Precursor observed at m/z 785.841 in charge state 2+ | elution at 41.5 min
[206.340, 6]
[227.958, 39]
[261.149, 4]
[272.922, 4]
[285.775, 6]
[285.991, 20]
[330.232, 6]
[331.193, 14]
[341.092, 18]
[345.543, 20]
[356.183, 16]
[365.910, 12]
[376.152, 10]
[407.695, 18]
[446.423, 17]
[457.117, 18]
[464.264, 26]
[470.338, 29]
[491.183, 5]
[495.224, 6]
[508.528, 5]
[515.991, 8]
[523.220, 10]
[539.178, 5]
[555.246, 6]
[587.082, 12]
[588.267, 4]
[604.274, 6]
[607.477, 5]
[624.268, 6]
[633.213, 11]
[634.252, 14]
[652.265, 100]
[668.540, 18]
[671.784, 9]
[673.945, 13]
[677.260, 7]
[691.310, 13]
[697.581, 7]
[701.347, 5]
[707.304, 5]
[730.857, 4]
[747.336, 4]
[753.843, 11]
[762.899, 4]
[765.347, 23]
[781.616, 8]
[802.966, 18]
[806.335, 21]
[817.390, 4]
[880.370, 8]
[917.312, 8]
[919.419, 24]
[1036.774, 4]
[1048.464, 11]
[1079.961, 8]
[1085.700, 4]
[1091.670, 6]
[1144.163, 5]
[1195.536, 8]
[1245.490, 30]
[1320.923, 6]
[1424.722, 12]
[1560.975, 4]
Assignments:
652.265  b5
919.419  y7
765.347  b6
806.335  y6
634.252  b5-H2O
691.310  y5
1048.464  y8
753.843  p-CH4SO++
523.220  b4
376.152  b3
671.784  y10++
1195.536  y9
880.370  b7
624.268  a5
604.274  y4
495.224  a4
701.347  b6-CH4SO
539.178  internal-DM[+15.9949]FE
747.336  b6-H2O
588.267  b5-CH4SO
First choice: LDM[+15.9949]FELDSFM[+15.9949]YK
ID confidence: secure
Molecular formula: C71H103N13O23S2
Calculated monoisotopic mass: 1569.6731 Da
Explained intensity: 37%
Bonds covered: 7 of 11
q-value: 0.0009
Order taken from the database: L1-D2, F9-K12

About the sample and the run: The sample material stems from Bombyx mori. Digestion enzyme: trypsin. The instrument in this experiment was LTQ Orbitrap.